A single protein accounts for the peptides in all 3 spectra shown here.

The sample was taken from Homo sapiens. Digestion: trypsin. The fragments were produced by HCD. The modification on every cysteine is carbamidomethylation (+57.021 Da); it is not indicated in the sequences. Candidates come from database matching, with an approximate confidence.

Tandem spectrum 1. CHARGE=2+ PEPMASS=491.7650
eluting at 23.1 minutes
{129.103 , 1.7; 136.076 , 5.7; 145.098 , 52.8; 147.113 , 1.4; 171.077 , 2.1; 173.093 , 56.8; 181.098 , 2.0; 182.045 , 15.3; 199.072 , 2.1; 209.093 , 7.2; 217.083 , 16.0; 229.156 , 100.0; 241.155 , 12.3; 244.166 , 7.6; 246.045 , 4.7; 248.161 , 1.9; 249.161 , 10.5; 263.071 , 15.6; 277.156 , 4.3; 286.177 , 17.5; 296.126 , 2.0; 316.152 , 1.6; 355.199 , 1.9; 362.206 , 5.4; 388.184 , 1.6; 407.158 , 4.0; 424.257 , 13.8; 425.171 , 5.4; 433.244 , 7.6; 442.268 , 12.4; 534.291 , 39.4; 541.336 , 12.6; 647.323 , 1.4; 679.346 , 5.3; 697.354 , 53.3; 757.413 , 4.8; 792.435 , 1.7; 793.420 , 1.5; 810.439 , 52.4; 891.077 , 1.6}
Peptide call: TALYTANTK, confident, 99%
Annotated peaks:
* 173.09 = b2
* 697.35 = y6
* 145.10 = a2
* 810.44 = y7
* 534.29 = y5
* 286.18 = b3
* 249.16 = internal-LY-CO
* 433.24 = y4
* 136.08 = imm Y
* 362.21 = y3
* 679.35 = y6-H2O
* 277.16 = internal-LY
* 248.16 = y2
* 792.44 = y7-H2O
* 129.10 = y1-H2O
* 388.18 = internal-TANT
* 793.42 = y7-NH3
* 147.11 = y1

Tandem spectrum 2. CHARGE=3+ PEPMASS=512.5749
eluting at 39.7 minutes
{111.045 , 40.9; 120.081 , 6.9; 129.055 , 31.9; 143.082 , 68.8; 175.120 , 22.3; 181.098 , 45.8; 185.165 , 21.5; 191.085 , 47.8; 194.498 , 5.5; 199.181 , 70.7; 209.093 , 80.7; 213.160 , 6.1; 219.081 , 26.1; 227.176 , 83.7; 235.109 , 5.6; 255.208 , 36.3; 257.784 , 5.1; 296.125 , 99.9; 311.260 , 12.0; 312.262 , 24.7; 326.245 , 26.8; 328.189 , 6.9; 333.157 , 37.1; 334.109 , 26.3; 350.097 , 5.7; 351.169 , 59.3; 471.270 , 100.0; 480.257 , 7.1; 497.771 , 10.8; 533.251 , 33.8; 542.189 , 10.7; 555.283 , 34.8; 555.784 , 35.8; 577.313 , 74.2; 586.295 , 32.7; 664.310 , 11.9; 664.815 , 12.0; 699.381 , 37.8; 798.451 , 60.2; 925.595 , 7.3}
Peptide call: [-17.0265]-QPSMDFNRPGTFR, confident, 99%
Annotated peaks:
* 296.13 = b3
* 209.09 = b2
* 577.31 = y5
* 191.09 = b2-H2O
* 181.10 = a2
* 555.78 = y9²⁺ 13C
* 555.28 = y9²⁺
* 533.25 = internal-DFNR
* 334.11 = internal-SMD
* 175.12 = y1
* 664.82 = y11²⁺ 13C
* 664.31 = y11²⁺
* 497.77 = y8²⁺
* 542.19 = b5
* 480.26 = y4
* 120.08 = imm F

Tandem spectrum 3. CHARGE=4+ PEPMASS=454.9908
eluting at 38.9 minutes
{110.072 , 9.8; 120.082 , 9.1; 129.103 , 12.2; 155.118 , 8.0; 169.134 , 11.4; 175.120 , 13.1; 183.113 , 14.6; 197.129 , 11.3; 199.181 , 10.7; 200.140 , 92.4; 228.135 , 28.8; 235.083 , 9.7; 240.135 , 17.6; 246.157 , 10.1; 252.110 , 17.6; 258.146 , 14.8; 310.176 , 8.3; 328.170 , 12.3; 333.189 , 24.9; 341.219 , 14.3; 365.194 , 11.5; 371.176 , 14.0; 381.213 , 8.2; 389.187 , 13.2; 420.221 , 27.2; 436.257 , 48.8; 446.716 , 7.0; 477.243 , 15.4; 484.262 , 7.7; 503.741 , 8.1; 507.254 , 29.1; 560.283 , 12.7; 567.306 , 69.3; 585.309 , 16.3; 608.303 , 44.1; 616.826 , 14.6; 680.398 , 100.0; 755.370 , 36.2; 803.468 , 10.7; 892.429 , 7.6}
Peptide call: EKPVMLLNHFTSSSAR, confident, 99%
Annotated peaks:
* 200.14 = internal-LN-CO
* 436.26 = b4-H2O
* 608.30 = y6
* 755.37 = y7
* 507.25 = y5
* 228.14 = internal-LN
* 420.22 = y4
* 333.19 = y3
* 240.14 = b2-H2O
* 252.11 = internal-NH
* 585.31 = b5
* 258.15 = b2
* 616.83 = y11²⁺
* 341.22 = internal-LLN
* 175.12 = y1
* 560.28 = y10²⁺
* 328.17 = internal-PVM
* 365.19 = internal-LNH
* 169.13 = internal-PV-CO
* 197.13 = internal-PV
* 246.16 = y2
* 110.07 = imm H
* 120.08 = imm F
* 503.74 = y9²⁺
* 892.43 = y8
* 446.72 = y8²⁺

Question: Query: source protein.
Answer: Zinc finger CCHC domain-containing protein 14 (ZCCHC14, Q8WYQ9).

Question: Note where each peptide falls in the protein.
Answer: EKPVMLLNHFTSSSAR (456-471), TALYTANTK (674-682), QPSMDFNRPGTFR (923-935).

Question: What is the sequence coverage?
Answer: A total of 38 of 949 residues (4%).